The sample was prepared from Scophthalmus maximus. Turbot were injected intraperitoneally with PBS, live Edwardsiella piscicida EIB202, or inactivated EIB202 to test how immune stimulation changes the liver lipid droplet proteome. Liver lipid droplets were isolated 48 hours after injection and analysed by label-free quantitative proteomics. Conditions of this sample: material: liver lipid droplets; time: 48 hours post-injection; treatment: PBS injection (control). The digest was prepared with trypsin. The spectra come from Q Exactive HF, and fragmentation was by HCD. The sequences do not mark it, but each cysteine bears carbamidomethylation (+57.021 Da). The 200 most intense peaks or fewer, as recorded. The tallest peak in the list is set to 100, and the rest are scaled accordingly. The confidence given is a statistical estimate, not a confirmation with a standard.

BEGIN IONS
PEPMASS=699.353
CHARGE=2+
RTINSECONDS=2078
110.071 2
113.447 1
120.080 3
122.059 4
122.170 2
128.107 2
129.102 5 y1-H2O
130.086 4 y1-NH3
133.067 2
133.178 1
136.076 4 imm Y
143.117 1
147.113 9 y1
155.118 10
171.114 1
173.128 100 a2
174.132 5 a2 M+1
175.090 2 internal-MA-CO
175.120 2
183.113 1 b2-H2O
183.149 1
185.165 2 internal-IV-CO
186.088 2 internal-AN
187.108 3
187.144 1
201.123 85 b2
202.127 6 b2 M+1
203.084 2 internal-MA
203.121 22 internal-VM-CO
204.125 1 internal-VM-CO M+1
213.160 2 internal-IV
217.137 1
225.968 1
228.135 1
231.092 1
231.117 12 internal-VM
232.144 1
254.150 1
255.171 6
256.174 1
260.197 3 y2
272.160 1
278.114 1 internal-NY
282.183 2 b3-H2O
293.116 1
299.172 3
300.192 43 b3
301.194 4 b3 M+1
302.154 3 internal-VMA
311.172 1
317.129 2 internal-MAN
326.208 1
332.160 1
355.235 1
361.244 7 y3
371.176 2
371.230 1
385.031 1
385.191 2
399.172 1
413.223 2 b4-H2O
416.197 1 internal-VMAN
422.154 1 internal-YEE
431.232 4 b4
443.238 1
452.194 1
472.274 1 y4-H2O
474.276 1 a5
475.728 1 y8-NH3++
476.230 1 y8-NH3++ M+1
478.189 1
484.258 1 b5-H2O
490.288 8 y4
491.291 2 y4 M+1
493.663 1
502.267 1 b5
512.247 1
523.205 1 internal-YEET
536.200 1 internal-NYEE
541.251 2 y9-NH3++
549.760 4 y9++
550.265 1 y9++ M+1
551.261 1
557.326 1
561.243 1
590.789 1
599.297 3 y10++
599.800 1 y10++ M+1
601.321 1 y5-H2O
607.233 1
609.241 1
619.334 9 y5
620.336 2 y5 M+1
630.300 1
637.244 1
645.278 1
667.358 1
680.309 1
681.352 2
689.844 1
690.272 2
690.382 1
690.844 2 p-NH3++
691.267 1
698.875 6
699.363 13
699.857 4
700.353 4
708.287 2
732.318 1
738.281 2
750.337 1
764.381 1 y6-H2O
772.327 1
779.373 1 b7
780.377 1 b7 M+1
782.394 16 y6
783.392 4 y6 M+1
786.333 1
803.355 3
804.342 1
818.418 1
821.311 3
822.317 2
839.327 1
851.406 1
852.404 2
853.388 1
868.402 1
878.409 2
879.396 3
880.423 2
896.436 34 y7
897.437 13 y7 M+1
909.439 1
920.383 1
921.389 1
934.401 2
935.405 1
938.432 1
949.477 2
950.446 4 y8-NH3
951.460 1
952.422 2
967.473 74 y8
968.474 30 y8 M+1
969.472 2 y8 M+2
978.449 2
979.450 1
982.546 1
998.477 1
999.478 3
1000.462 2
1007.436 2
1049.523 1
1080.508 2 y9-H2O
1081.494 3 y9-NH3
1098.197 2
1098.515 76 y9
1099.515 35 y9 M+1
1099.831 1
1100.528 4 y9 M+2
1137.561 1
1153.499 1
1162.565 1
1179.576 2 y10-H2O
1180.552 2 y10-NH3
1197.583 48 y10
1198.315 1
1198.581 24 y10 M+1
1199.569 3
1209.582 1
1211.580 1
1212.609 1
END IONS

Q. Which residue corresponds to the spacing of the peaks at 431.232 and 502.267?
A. Gap of 71.035 observed, consistent with residue mass 71.037 for alanine (A).

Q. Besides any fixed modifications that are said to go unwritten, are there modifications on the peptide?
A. None.

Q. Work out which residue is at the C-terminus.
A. That is lysine (K).

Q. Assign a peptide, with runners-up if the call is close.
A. SIVMANYEETIK
Certainty: 0.99
Runners-up: none